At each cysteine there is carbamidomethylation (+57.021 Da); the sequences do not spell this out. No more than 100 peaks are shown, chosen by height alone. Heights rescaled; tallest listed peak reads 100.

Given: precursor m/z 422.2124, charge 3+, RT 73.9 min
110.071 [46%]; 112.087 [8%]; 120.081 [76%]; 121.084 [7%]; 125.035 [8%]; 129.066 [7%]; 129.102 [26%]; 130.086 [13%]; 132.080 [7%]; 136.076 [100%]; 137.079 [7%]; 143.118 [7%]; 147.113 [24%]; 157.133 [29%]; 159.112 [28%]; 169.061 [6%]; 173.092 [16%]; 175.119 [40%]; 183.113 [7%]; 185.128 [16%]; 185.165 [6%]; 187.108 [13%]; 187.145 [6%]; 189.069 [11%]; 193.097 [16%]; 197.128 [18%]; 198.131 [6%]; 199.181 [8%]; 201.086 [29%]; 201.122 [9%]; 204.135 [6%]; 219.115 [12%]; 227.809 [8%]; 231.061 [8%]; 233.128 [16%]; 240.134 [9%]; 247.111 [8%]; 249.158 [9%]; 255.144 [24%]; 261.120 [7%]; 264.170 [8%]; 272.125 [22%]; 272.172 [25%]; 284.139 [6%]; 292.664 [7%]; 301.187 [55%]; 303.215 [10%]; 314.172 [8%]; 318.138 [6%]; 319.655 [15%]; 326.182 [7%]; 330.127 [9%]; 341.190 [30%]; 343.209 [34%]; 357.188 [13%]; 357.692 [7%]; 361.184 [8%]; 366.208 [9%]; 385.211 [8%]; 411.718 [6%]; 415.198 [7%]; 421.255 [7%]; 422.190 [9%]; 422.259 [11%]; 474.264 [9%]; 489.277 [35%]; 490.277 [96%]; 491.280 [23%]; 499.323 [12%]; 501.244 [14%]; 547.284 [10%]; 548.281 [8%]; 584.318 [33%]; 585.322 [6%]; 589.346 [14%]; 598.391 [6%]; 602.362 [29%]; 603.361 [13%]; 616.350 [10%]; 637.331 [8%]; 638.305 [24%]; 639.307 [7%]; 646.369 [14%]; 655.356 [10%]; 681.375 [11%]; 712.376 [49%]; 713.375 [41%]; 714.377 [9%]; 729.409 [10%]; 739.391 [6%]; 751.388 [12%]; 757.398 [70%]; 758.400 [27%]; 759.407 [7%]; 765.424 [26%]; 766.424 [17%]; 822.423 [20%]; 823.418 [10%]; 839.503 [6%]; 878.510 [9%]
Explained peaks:
- imm. H, 110.071
- imm. R-NH3, 112.087
- imm. Y, 136.076
- imm. Y isotope, 137.079
- y1, 175.119
- a2, 201.122
- y4++, 319.655
- y6++, 411.718
- y3, 501.244
- y4, 638.305
- y4 isotope, 639.307
- y5, 751.388
- y6, 822.423
Candidates, best first:
1) LDDVAIHYYR (90%)
Monoisotopic mass: 1263.6248 Da | Precursor mass error: -7.4 ppm | Explained intensity: 18% | Protein's organism: Mus musculus | Observed mass: 1263.615 Da | Residues the ladder does not order: L1-V4
Looks chimeric with: LAEALYIADRK/3 at m/z 421.58, with y1 147.113, b2 185.128, y2 303.215, b3 314.172, b4 385.211, y4 489.277, y5 602.362, y6 765.424, y7 878.510

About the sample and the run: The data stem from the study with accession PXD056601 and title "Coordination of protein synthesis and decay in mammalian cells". The sample analysed here came from Mus musculus. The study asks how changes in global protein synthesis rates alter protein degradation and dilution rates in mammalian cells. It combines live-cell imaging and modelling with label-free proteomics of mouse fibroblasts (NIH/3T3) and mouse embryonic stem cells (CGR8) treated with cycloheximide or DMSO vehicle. The digest was prepared with trypsin. Acquisition details: instrument Orbitrap Exploris 480, fragmentation HCD.